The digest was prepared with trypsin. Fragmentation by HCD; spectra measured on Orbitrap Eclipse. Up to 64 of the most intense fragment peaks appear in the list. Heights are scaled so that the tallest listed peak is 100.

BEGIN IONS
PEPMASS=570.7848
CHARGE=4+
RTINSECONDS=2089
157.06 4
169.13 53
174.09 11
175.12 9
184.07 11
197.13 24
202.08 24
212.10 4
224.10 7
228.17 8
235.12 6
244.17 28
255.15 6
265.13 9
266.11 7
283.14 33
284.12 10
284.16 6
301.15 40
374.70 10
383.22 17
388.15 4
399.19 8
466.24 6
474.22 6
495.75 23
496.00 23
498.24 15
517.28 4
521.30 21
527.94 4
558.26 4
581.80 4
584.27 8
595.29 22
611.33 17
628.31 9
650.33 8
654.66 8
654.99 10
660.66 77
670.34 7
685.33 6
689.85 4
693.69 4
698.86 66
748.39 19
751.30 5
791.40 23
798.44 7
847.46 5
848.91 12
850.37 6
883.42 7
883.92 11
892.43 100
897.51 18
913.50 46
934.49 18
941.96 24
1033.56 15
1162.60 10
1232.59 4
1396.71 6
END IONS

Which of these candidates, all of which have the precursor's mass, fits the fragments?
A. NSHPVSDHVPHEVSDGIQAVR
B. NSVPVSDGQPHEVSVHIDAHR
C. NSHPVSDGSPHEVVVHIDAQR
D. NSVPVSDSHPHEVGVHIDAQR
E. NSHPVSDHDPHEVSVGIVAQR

NSVPVSDGQPHEVSVHIDAHR, choice B. b and y ions matched in the spectrum: 3 for A, 27 for B, 3 for C, 12 for D and 3 for E.

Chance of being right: 99%
Identified fragments:
m/z 175.12: y1
m/z 383.22: y3
m/z 498.24: y4
m/z 611.33: y5
m/z 748.39: y6
m/z 374.70: y6^2
m/z 847.46: y7
m/z 934.49: y8
m/z 1033.56: y9
m/z 517.28: y9^2
m/z 1162.60: y10
m/z 581.80: y10^2
m/z 650.33: y11^2
m/z 1396.71: y12
m/z 698.86: y12^2
m/z 466.24: y12^3
m/z 791.40: y14^2
m/z 527.94: y14^3
m/z 848.91: y15^2
m/z 892.43: y16^2
m/z 595.29: y16^3
m/z 941.96: y17^2
m/z 628.31: y17^3
m/z 660.66: y18^3
m/z 495.75: y18^4
m/z 693.69: y19^3
m/z 202.08: b2
m/z 301.15: b3
m/z 689.85: y12-H2O^2
m/z 883.92: y16-NH3^2
m/z 184.07: b2-H2O
m/z 283.14: b3-H2O
m/z 284.12: b3-NH3
m/z 883.42: b17-NH3^2
m/z 174.09: a2
m/z 169.13: int VP-CO
m/z 197.13: int VP
m/z 235.12: int PH
m/z 284.16: int SVP
m/z 388.15: int SDGQ
m/z 399.19: int PVSD
m/z 584.27: int PVSDGQ
m/z 496.00: y18^4 iso1